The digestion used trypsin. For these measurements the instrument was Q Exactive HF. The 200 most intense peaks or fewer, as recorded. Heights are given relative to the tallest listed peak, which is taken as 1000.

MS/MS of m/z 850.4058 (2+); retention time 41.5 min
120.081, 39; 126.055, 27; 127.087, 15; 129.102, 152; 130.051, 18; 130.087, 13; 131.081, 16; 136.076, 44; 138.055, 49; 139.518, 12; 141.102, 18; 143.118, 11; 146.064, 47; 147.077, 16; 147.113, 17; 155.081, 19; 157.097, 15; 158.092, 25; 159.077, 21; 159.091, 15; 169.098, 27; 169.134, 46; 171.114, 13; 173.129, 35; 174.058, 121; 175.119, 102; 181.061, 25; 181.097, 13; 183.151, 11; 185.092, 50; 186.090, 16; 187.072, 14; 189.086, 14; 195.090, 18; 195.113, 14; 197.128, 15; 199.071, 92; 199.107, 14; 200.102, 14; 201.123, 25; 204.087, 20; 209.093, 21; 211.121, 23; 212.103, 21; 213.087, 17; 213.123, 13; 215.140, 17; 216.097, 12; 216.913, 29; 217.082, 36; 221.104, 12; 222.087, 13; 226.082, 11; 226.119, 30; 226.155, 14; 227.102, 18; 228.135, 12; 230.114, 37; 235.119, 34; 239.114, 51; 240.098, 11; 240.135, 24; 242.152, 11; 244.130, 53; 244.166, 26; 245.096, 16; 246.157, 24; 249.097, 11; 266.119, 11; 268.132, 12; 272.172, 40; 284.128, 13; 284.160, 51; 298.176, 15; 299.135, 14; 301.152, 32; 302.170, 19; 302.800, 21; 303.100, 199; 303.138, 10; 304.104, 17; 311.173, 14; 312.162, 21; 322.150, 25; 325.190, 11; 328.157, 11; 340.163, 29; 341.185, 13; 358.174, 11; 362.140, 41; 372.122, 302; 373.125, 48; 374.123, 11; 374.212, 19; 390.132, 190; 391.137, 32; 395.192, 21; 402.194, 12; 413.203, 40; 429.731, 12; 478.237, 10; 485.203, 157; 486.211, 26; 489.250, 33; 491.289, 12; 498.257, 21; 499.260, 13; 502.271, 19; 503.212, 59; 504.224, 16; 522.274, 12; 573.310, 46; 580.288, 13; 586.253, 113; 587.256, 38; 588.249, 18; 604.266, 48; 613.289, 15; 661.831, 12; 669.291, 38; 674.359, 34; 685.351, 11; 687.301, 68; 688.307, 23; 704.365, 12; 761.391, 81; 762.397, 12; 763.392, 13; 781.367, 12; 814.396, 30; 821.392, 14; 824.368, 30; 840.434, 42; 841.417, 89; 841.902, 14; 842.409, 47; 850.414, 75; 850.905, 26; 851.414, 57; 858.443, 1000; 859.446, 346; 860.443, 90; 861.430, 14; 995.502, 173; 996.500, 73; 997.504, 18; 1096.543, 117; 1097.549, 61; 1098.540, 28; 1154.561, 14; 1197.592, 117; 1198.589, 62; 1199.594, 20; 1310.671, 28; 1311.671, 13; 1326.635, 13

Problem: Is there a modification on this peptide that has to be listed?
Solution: Yes, the peptide carries acetylation on the N-terminus.

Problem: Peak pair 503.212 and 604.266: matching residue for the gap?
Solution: Delta = 101.054; match: threonine (T) (residue mass 101.048).

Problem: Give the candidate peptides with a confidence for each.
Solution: {"(ac)-MESLTTHPSTAQQAR": "99%"}

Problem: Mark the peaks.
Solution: y8 858.443 | y8 13C 859.446 | b3-H2O 372.122 | b2 303.100 | b3 390.132 | y9 995.502 | b4-H2O 485.203 | b1 174.058 | y10 1096.543 | y11 1197.592 | b5-H2O 586.253 | y1 175.119 | internal-ES-H2O 199.071 | y8 13C2 860.443 | y7 761.391 | y9 13C 996.500 | b6-H2O 687.301 | y11 13C 1198.589 | y10 13C 1097.549 | b4 503.212 | internal-SLT-H2O 284.160 | internal-TH 239.114 | internal-PS 185.092 | b3-H2O 13C 373.125 | b5 604.266 | a1 146.064 | y5 573.310 | y8-H2O 840.434 | a3 362.140 | b5-H2O 13C 587.256 | internal-ES 217.082 | internal-SL-CO 173.129 | internal-HP 235.119 | y6 674.359 | y9-H2O++ 489.250 | b3 13C 391.137 | internal-TAQ 301.152 | b7-H2O 824.368 | internal-TTH 340.163 | y12 1310.671 | b4-H2O 13C 486.211 | y1-NH3 158.092 | internal-SL 201.123 | internal-HPS 322.150 | y2 246.157 | internal-TH-CO 211.121 | b6-H2O 13C 688.307 | y9++ 498.257 | y11 13C2 1199.594 | y4 502.271 | internal-SLT 302.170 | y3 374.212 | y9 13C2 997.504 | b2 13C 304.104 | internal-LT 215.140 | internal-PS-CO 157.097 | internal-LT-H2O 197.128 | internal-PSTAQQ 613.289 | internal-AQ 200.102 | internal-ST 189.086 | parent-NH3++ 841.902 | y12 13C 1311.671 | y8++ 429.731 | y7 13C 762.397 | internal-TH-H2O 221.104

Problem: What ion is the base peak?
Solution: m/z 858.443 is labelled y8, which refers to the last 8 residues (PSTAQQAR), charge 1+.